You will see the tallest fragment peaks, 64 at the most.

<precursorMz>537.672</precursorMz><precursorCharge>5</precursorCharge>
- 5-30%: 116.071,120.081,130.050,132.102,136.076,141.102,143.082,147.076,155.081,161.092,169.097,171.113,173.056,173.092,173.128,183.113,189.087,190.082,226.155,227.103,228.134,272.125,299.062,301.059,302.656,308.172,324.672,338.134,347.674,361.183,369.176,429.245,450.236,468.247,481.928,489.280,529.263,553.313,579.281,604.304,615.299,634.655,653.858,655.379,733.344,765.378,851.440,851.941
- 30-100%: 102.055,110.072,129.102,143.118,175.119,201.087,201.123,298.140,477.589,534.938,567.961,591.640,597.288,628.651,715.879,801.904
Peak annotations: y1 +R 175.12; y3 +AD 361.18; y4 +K 489.28; y5 +D 604.30; y5++ 302.66; y6 +E 733.34; y11++ 715.88; y11+++ 477.59; y13++ +GD 801.90; y13+++ 534.94; y14++ +V 851.44; y14+++ 567.96; y15+++ +A 591.64; y16+++ +E 634.66; b5 615.30; b4-H2O 468.25; b5-H2O 597.29; b6-H2O++ 347.67; b7-H2O 765.38; a1 102.06; a2 201.12; PA-CO internal 141.10; AV-CO internal 143.12; PA internal 169.10; AV internal 171.11; GD internal 173.06; AE-CO internal 173.09; AE internal 201.09; EP internal 227.10; NI internal 228.13; AEA internal 272.13; EPA internal 298.14; PAEA internal 369.18; y14++ isotope 851.94
Potential peptides: {"EVKEEPAEAVGDWRKNIEDKADR": 0.99}
Mods: none | Chemical formula: C114H182N34O41 | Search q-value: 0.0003 | Protein: Troponin I (B9VJM2) | Residues: 142-164

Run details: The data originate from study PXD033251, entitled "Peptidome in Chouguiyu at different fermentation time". Sampled organism(s): Siniperca chuatsi. Undigested sample; no protease applied. Recorded with HCD fragmentation (instrument: Q Exactive HF).